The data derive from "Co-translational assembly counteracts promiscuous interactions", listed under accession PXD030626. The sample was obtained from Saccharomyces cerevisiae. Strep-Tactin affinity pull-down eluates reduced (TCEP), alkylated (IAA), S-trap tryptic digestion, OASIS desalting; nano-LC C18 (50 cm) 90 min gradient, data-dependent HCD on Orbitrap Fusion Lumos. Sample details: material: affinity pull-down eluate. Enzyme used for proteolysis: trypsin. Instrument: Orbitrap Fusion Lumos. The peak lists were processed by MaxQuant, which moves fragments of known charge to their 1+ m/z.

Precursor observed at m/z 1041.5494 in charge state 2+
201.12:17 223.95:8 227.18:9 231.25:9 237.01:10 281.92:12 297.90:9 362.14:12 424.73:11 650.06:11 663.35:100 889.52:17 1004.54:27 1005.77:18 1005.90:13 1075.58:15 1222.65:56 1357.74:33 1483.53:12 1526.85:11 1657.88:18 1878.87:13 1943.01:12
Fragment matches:
- 663.35: y6+
- 889.52: y8+ +LL
- 1004.54: y9+ +D
- 1075.58: y10+ +A
- 1222.65: y11+ +F
- 201.12: b2+ +VT
- 227.18: LL internal
Leading candidate: VTLDFGNIFADLLPNSFAK (probable, 90%)
PTMs: none
Chemical formula: C98H148N22O28
Monoisotopic mass: 2081.0833 Da
Matched intensity: 53%
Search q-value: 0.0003
Protein: Structural maintenance of chromosomes protein 2 (SMC2, P38989)
Taxon: Saccharomyces cerevisiae
Observed mass: 2081.084 Da